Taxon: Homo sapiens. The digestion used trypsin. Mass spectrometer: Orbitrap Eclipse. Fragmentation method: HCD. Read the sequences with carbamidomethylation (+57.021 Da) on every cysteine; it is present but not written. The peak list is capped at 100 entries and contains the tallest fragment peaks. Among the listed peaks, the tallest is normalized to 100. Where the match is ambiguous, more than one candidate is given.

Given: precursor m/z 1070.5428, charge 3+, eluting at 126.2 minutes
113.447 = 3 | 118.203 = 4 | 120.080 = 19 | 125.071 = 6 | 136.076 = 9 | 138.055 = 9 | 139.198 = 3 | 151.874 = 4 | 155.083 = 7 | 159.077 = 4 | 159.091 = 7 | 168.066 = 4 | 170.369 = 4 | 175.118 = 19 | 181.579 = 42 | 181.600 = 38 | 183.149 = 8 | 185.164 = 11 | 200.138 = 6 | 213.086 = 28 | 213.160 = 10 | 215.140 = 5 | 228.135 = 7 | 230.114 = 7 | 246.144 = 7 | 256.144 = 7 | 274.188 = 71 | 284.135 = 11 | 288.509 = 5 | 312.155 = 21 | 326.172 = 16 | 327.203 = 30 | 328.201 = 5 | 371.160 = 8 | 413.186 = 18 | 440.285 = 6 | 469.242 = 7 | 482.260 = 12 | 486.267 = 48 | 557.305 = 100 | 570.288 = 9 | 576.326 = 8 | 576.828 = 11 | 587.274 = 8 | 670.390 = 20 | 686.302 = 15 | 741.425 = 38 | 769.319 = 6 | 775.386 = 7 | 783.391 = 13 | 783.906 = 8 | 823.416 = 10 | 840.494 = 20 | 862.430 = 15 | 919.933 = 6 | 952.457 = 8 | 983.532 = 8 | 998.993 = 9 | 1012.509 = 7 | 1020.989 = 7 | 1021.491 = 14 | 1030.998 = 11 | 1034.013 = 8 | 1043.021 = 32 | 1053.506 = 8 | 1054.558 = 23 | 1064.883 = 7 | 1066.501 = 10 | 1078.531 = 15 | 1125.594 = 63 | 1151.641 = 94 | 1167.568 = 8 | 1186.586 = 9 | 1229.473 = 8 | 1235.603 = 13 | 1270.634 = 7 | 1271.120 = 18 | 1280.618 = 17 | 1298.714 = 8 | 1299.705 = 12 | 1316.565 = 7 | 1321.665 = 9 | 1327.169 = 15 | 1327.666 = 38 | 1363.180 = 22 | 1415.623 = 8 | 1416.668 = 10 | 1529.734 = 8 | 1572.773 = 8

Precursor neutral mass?
Multiplying (m/z − 1.00728) by 3 gives a neutral mass of 3208.607 Da.

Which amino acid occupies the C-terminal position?
Arginine (R).

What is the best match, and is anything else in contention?
VINLPLDSMAAPWETGDTFPDVVAIAPDVR
Posterior probability: 99%
Runners-up: none in contention

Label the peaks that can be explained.
120.080 imm(F), 159.077 TG internal, 159.091 imm(W), 175.118 y1, 185.164 a2, 200.138 IN-CO internal, 213.086 PD internal, 213.160 b2, 228.135 IN internal, 274.188 y2, 312.155 PDV internal, 326.172 PLD internal, 327.203 b3, 440.285 b4, 469.242 y4-NH3, 482.260 PDVVA internal, 486.267 y4, 557.305 y5, 576.326 y11++, 576.828 y11++ isotope, 670.390 y6, 741.425 y7, 840.494 y8, 983.532 b9, 1034.013 y19-H2O++, 1043.021 y19++, 1054.558 b10, 1064.883 prec-NH3+++, 1078.531 y20++, 1125.594 b11, 1151.641 y11, 1280.618 y24++, 1298.714 y12